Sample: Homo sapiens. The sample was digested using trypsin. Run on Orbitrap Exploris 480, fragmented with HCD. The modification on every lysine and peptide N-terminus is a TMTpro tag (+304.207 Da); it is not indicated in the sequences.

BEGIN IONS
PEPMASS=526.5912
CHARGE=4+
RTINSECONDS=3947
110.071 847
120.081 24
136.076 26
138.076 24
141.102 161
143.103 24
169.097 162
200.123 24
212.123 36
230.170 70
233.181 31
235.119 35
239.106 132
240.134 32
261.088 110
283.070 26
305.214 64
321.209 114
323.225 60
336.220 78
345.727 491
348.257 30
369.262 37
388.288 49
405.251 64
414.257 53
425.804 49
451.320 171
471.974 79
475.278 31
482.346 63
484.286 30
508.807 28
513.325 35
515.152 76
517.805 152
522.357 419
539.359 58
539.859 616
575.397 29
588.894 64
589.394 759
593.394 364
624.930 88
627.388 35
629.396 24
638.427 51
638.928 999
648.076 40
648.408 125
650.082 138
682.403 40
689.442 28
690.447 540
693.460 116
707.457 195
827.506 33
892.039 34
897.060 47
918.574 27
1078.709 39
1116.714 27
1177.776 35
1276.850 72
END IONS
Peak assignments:
ion	m/z
b6²⁺	638.93
Imm-H	110.07
b5²⁺	589.39
b4²⁺	539.86
y4	690.45
y4²⁺	345.73
y2	522.36
y3	593.39
b7²⁺	707.46
y1	451.32
int(PA)	169.10
int(PA-CO)	141.10
b7³⁺	471.97
b6	1276.85
intact tag	305.21
b3²⁺	482.35
y5²⁺	414.26
b2²⁺	425.80
b4	1078.71
b1²⁺	369.26
b5	1177.78
y7²⁺	513.33
int(HP)	235.12
y5	827.51
int(PAA)	240.13
Plausible peptides: {"KLLDVVHPAAK": 0.99}
Precursor error: -1.9 ppm
Share of listed intensity explained: 74%
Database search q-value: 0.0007
Source protein: T-complex protein 1 subunit eta (CCT7, Q99832)
Position in protein: 67-77
Termini: one end was not made by the enzyme
Residues whose order the peaks leave open: none